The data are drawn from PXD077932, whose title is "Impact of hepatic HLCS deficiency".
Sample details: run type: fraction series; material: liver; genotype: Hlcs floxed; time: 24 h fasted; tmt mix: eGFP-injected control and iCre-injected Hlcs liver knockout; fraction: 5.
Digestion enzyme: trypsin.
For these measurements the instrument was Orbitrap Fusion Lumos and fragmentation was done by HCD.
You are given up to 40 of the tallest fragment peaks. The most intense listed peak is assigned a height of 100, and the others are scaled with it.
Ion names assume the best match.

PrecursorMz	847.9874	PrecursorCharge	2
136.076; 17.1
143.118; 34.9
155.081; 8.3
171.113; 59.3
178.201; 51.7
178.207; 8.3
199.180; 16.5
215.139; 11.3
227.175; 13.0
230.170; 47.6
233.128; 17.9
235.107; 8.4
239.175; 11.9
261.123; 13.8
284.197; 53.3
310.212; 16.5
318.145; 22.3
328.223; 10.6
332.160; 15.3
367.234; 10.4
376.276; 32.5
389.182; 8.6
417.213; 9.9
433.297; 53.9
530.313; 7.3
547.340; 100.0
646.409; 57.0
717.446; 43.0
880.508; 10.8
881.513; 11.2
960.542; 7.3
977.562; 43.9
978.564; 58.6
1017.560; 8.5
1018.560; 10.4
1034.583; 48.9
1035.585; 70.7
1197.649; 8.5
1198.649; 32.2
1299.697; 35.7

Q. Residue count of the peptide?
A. It contains 14 residues.

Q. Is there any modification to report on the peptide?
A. Yes. Present: a TMT 6/10/11-plex tag on K14.

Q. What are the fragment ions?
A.
376.28,y1
433.30,y2
547.34,y3
646.41,y4
717.45,y5
880.51,y6
977.56,y7
1034.58,y8
1197.65,y9
171.11,b2
284.20,b3
530.31,y3-NH3
960.54,y7-NH3
1017.56,y8-NH3
143.12,a2
155.08,internal GP
199.18,internal LI-CO
215.14,internal IT
227.18,internal LI
233.13,internal PY-CO
235.11,internal YA
261.12,internal PY
310.21,internal LIT-H2O
318.15,internal YGP
328.22,internal LIT
332.16,internal PYA
389.18,internal GPYA
136.08,Y immonium
230.17,whole tag
881.51,y6 13C
1018.56,y8-NH3 13C

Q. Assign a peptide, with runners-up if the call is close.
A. AVLITYGPYAVNGK(tmt)
Confidence: 0.99
Also possible: n/a

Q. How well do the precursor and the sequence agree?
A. -0.2 ppm, based on a calculated m/z of 847.9876.

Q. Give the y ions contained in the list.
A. y1, y2, y3, y4, y5, y6, y7, y8 and y9.

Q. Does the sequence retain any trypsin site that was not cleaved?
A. Missed sites: 0.